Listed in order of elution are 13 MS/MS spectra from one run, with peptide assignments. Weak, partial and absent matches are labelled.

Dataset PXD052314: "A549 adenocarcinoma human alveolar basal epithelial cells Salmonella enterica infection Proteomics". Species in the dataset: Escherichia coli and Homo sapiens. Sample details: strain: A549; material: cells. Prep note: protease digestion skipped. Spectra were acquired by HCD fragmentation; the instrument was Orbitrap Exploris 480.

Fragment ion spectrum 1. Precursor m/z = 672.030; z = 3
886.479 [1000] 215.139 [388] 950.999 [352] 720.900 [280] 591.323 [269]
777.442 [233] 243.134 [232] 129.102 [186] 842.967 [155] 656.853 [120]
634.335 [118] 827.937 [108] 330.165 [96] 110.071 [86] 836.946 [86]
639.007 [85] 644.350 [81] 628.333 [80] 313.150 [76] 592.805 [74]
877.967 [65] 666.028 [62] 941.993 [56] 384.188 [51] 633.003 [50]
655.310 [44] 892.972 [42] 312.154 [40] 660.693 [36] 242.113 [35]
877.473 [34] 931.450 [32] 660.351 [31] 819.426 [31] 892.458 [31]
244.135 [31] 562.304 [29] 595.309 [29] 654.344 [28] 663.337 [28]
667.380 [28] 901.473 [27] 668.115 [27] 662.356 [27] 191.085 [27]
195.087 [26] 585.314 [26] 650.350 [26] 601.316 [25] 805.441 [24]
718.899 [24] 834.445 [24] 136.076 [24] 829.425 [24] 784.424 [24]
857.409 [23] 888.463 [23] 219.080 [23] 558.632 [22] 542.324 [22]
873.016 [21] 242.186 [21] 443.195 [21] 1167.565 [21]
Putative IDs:
1. LESMIKKPRPTRAEGSDV (0.90)
Formula: C85H148N26O28S
Cleavages seen: 8 of 17
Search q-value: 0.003
Species: Homo sapiens
Marked peaks: 191.085 -> internal SM-CO, 215.139 -> a_2, 219.080 -> internal SM, 242.186 -> internal IK, 243.134 -> b_2, 312.154 -> b_3-H2O, 330.165 -> b_3, 443.195 -> b_4-H2O, 542.324 -> b_9^2, 591.323 -> y_16^3, 592.805 -> y_11^2, 634.335 -> y_17^3, 656.853 -> y_12^2, 666.028 -> precursor-H2O^3, 720.900 -> y_13^2, 777.442 -> y_14^2, 834.445 -> y_15-NH3^2, 842.967 -> y_15^2, 877.473 -> y_16-H2O^2, 877.967 -> y_16-NH3^2, 886.479 -> y_16^2, 931.450 -> y_9, 941.993 -> y_17-H2O^2, 950.999 -> y_17^2

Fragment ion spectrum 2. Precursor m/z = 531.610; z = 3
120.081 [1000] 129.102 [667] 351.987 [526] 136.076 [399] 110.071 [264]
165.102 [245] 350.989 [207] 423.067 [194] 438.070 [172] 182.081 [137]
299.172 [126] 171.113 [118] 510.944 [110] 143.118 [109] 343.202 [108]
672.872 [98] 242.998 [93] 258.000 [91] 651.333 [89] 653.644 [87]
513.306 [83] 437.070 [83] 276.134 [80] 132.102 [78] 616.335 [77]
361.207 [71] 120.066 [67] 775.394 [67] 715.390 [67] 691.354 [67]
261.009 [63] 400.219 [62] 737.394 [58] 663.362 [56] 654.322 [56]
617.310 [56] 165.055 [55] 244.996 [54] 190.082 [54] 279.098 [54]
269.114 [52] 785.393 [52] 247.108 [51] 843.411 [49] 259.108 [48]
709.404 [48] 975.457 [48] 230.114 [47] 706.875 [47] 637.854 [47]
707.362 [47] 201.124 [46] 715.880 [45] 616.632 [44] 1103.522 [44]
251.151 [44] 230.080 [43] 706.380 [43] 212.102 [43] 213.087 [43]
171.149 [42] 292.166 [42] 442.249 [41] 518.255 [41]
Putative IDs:
1. YKVVQGHRQLDSY (0.95)
Formula: C71H109N21O21
Cleavages seen: 6 of 12
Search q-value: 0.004
Species: Homo sapiens
Marked peaks: 110.071 -> Imm-H, 136.076 -> Imm-Y, 182.081 -> y_1, 269.114 -> y_2, 292.166 -> b_2, 651.333 -> y_11^2, 706.380 -> b_12^2, 706.875 -> y_12-NH3^2, 715.390 -> y_12^2, 975.457 -> y_8, 1103.522 -> y_9

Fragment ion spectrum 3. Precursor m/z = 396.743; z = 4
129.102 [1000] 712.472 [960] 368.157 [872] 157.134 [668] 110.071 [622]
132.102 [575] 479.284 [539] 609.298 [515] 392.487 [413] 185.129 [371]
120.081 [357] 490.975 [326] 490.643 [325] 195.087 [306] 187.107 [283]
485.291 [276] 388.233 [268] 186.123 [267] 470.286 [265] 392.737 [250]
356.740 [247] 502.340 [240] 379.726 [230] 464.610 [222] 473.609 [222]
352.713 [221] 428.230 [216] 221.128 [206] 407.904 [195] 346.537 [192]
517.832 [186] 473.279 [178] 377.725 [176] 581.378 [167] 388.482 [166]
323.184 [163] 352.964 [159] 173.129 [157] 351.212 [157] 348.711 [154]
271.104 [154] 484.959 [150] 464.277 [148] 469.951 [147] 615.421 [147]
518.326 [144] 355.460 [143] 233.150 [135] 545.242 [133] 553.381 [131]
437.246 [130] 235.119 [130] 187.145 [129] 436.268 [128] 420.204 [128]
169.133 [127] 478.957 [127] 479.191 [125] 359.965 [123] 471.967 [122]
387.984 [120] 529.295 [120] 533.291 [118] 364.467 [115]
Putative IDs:
1. NGHKLHGKPIRITL (0.95)
Formula: C71H122N24O17
Cleavages seen: 7 of 13
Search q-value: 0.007
Species: Homo sapiens
Marked peaks: 110.071 -> Imm-H, 132.102 -> y_1, 233.150 -> y_2, 323.184 -> internal GHK, 356.740 -> y_6^2, 392.487 -> precursor-NH3^4, 392.737 -> precursor-NH3^4+i, 420.204 -> b_4-NH3, 428.230 -> b_8-NH3^2, 436.268 -> internal GHKL, 484.959 -> b_13^3, 490.643 -> y_13^3, 490.975 -> y_13^3+i, 502.340 -> y_4, 517.832 -> y_9^2, 533.291 -> b_5-NH3, 581.378 -> internal PIRIT, 615.421 -> y_5, 712.472 -> y_6

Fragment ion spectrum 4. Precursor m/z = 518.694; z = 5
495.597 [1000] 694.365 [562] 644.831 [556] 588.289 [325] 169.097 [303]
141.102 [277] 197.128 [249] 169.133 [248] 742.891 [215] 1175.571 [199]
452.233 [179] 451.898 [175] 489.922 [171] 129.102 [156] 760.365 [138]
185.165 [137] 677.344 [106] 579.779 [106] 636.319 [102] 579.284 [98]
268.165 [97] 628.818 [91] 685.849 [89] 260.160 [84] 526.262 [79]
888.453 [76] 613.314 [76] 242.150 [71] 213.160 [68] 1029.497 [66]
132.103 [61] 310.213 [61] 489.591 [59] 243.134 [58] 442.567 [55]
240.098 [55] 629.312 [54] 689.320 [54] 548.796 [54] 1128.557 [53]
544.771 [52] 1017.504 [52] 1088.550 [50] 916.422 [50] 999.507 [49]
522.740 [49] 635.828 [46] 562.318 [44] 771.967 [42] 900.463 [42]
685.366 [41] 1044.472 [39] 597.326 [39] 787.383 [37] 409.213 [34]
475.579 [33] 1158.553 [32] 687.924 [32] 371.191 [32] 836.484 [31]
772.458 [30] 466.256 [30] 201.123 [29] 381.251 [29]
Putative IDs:
1. VKHGLRALRETLPAEQDLTTKNV (0.35)
Marked peaks: 562.318 -> y_5, 687.924 -> b_12^2, 771.967 -> b_14^2, 836.484 -> b_15^2, 900.463 -> y_8-H2O
Another precursor seems to contribute: APVISAEKAYHEQL/3 at m/z 519.28, with 132.103 -> y_1, 169.097 -> b_2, 260.160 -> y_2, 268.165 -> b_3, 381.251 -> b_4, 526.262 -> y_4, 689.320 -> y_5, 760.365 -> y_6, 888.453 -> y_7, 1017.504 -> y_8, 1175.571 -> y_10

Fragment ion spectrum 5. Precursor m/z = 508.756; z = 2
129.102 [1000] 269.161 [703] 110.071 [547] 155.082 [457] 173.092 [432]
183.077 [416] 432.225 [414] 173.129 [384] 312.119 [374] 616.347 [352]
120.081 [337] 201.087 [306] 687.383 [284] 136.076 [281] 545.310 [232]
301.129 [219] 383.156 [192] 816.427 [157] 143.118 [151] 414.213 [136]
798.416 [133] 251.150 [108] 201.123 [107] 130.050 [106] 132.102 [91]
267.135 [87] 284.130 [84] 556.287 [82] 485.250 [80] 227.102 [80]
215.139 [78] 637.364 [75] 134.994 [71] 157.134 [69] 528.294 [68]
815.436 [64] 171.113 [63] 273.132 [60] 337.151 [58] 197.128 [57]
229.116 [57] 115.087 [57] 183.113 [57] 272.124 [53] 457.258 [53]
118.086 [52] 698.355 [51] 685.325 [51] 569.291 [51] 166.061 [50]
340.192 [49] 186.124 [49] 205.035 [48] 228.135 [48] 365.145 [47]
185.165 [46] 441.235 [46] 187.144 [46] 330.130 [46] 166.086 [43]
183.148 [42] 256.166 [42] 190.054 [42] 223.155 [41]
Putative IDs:
1. EAEAAIYHL (0.99)
Formula: C46H69N11O15
Cleavages seen: 7 of 8
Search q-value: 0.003
Species: Homo sapiens
Marked peaks: 110.071 -> Imm-H, 132.102 -> y_1, 136.076 -> Imm-Y, 173.092 -> a_2, 183.077 -> b_2-H2O, 201.087 -> b_2, 251.150 -> y_2-H2O, 256.166 -> internal AAI, 269.161 -> y_2, 272.124 -> internal AEA, 301.129 -> internal YH, 312.119 -> b_3-H2O, 330.130 -> b_3, 383.156 -> b_4-H2O, 414.213 -> y_3-H2O, 432.225 -> y_3, 485.250 -> internal AIYH, 545.310 -> y_4, 616.347 -> y_5, 687.383 -> y_6, 798.416 -> y_7-H2O, 816.427 -> y_7

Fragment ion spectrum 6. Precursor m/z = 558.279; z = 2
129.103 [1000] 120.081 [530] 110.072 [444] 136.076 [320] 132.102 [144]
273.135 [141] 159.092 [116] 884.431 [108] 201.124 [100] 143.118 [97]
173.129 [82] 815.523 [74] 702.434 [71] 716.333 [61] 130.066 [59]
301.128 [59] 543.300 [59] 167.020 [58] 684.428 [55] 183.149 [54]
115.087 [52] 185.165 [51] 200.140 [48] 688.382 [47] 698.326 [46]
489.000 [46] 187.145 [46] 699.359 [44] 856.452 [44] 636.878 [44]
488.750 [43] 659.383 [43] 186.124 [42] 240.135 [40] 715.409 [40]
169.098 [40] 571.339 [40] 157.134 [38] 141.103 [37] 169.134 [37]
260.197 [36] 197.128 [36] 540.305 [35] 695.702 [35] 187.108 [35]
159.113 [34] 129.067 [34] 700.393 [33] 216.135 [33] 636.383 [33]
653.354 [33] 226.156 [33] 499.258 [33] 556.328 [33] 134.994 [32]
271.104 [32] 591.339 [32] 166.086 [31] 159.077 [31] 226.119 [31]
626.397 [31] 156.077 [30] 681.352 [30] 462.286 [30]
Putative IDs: no reliable match

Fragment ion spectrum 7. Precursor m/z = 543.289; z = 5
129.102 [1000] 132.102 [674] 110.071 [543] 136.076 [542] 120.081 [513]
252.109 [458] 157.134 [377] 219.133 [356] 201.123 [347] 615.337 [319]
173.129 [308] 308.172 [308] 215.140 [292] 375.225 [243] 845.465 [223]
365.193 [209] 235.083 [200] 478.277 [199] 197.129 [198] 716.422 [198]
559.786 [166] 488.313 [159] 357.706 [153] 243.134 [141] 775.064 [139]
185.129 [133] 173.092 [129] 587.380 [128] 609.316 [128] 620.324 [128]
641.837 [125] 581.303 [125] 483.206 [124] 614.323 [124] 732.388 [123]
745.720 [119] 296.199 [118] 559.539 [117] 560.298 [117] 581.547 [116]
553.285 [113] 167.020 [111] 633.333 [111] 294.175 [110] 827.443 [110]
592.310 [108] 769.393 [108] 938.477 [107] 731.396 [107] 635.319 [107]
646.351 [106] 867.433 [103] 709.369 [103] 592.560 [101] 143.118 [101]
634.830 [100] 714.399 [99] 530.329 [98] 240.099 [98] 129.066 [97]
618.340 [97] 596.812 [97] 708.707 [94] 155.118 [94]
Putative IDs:
1. NHLLHVFDEYKRISQKDIEQSI (0.90)
Formula: C121H190N34O37
Cleavages seen: 8 of 21
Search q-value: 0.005
Species: Homo sapiens
Marked peaks: 110.071 -> Imm-H, 120.081 -> Imm-F, 132.102 -> y_1, 136.076 -> Imm-Y, 201.123 -> y_2-H2O, 215.140 -> internal IE-CO, 219.133 -> y_2, 235.083 -> b_2-NH3, 243.134 -> internal IE, 252.109 -> b_2, 308.172 -> b_5^2, 357.706 -> b_6^2, 365.193 -> b_3, 478.277 -> b_4, 615.337 -> b_5, 708.707 -> b_17^3, 714.399 -> b_6, 745.720 -> y_18^3

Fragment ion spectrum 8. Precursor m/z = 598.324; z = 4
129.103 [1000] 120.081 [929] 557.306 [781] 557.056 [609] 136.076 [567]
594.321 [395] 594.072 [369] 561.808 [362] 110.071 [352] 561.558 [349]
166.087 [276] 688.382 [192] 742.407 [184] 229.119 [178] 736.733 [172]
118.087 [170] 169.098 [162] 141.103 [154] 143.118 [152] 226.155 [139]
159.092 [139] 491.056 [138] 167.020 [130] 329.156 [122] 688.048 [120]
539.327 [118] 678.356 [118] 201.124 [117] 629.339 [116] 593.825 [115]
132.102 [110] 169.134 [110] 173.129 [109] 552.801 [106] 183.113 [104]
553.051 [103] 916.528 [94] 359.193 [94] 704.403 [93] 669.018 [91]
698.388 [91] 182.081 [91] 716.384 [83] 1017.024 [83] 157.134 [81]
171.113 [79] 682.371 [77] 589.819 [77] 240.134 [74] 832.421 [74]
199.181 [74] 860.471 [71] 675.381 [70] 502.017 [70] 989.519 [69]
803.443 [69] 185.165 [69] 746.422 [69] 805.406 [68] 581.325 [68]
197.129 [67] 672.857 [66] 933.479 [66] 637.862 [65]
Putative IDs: no peptide assigned

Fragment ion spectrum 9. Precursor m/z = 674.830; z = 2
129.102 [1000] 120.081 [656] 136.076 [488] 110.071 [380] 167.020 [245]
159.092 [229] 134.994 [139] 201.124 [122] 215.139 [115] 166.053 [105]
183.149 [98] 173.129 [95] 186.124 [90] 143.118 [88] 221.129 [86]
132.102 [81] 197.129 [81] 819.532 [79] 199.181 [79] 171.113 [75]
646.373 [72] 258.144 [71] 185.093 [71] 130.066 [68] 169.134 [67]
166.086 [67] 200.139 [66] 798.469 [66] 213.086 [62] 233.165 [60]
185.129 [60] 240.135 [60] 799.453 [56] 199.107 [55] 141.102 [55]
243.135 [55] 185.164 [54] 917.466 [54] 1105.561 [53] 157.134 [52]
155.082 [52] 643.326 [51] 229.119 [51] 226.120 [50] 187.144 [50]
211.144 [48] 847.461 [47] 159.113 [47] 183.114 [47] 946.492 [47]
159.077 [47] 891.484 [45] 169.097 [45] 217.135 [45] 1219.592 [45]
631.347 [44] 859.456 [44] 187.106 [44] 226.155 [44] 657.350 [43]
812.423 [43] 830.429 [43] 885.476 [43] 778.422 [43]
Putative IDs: no reliable match

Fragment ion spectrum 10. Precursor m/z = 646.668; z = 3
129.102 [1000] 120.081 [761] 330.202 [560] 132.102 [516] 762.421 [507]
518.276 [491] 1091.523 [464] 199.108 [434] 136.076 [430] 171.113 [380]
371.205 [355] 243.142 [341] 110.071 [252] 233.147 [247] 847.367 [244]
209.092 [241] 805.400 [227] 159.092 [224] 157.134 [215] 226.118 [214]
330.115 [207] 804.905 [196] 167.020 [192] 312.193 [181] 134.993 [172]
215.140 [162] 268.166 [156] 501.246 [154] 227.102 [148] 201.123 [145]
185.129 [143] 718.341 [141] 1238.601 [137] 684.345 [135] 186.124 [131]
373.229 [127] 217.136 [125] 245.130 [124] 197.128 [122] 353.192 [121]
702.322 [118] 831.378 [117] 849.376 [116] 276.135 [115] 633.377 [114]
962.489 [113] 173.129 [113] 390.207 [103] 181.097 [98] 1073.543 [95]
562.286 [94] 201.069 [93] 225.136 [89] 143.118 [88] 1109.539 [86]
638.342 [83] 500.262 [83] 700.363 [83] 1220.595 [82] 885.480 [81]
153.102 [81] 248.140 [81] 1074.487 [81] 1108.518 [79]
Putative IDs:
1. NKQFPCEPFKFLEPTL (0.99)
Formula: C92H136N20O24S
Cleavages seen: 8 of 15
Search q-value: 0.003
Species: Homo sapiens
Marked peaks: 120.081 -> Imm-F, 132.102 -> y_1, 215.140 -> y_2-H2O, 225.136 -> b_2-H2O, 226.118 -> b_2-NH3, 233.147 -> y_2, 243.142 -> b_2, 312.193 -> y_3-H2O, 330.115 -> internal PCE, 330.202 -> y_3, 353.192 -> b_3-H2O, 371.205 -> b_3, 500.262 -> b_4-H2O, 501.246 -> b_4-NH3, 518.276 -> b_4, 633.377 -> internal PFKFL, 718.341 -> b_6, 762.421 -> internal PFKFLE, 804.905 -> b_13^2, 805.400 -> b_13^2+i, 847.367 -> b_7, 1074.487 -> b_9-NH3

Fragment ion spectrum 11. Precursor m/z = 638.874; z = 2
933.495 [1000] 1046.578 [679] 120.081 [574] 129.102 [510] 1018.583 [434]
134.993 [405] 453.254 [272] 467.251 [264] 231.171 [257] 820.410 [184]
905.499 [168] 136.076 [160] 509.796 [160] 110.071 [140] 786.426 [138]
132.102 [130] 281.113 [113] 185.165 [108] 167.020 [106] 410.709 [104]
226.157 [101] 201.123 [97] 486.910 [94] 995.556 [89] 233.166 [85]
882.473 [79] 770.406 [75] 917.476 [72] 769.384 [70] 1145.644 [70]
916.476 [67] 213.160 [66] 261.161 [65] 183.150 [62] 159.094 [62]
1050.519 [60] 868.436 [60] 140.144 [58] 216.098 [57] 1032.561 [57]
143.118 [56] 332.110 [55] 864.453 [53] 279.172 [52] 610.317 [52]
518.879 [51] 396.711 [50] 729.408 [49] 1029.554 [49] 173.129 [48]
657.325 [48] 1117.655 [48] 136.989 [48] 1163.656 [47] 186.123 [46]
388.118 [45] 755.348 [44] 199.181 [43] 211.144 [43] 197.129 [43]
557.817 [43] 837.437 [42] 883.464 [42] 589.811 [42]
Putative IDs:
1. LPSRQFGFIVL (0.98)
Formula: C62H97N15O14
Cleavages seen: 7 of 10
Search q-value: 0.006
Species: Homo sapiens
Marked peaks: 120.081 -> Imm-F, 132.102 -> y_1, 183.150 -> a_2, 211.144 -> b_2, 213.160 -> y_2-H2O, 231.171 -> y_2, 233.166 -> internal FI-CO, 261.161 -> internal FI, 467.251 -> b_8^2, 729.408 -> b_6, 786.426 -> b_7, 905.499 -> a_8, 916.476 -> b_8-NH3, 917.476 -> b_8-NH3+i, 933.495 -> b_8, 1018.583 -> a_9, 1029.554 -> b_9-NH3, 1046.578 -> b_9, 1117.655 -> a_10, 1145.644 -> b_10, 1163.656 -> y_10

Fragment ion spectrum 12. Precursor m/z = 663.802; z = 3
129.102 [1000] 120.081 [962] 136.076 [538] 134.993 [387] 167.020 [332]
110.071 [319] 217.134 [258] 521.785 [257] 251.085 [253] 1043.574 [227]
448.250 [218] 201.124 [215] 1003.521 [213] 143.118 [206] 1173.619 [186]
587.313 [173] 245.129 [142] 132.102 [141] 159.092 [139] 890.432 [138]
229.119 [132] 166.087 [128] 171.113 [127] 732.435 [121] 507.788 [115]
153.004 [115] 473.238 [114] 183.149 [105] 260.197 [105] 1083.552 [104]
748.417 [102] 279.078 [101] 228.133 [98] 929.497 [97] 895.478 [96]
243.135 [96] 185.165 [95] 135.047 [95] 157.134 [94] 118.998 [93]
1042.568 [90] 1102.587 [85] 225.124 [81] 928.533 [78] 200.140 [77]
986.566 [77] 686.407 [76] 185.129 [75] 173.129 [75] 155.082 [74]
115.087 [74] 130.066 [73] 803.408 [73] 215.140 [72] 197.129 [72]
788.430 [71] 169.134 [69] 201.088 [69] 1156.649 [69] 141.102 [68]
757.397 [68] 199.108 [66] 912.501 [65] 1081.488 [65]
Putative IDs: no peptide assigned

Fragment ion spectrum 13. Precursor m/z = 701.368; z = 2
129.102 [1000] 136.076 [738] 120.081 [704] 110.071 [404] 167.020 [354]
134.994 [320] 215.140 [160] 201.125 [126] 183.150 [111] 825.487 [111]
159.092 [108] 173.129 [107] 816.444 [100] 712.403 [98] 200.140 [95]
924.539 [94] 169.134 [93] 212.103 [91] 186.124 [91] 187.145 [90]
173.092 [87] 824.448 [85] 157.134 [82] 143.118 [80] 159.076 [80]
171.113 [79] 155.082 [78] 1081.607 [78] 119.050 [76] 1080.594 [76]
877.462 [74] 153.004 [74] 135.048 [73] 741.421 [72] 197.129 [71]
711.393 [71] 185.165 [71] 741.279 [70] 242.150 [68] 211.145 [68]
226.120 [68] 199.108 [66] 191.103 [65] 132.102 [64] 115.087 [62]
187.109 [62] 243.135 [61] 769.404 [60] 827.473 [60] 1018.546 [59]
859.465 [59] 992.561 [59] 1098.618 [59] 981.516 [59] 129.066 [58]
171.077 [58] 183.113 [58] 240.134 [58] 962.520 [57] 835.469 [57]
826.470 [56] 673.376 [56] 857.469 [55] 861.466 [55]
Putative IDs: unidentified